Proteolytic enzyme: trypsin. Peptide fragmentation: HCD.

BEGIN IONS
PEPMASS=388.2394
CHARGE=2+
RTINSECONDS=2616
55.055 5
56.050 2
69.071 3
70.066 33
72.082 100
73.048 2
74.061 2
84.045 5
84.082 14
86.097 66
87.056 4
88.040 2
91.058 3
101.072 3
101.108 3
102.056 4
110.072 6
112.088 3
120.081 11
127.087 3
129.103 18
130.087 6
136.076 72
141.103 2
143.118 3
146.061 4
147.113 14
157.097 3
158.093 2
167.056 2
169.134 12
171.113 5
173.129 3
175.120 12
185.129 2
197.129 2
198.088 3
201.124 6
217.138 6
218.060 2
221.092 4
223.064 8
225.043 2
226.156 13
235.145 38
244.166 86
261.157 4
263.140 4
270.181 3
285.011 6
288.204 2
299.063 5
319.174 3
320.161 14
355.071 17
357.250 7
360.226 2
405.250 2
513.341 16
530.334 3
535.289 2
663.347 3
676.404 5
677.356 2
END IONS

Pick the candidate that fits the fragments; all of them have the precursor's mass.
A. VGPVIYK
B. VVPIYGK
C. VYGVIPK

Answer: C (VYGVIPK). Matching the b and y ions to the spectrum gives 3 for A, 2 for B and 7 for C.

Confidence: 0.99
Interpreted peaks:
m/z 147.113: y1
m/z 244.166: y2
m/z 357.250: y3
m/z 513.341: y5
m/z 676.404: y6
m/z 263.140: b2
m/z 320.161: b3
m/z 129.103: y1-H2O
m/z 130.087: y1-NH3
m/z 226.156: y2-H2O
m/z 235.145: a2
m/z 157.097: internal GV
m/z 221.092: internal YG
m/z 270.181: internal GVI
m/z 70.066: P immonium
m/z 72.082: V immonium
m/z 84.082: K-NH3 immonium
m/z 86.097: L/I immonium
m/z 101.108: K immonium
m/z 136.076: Y immonium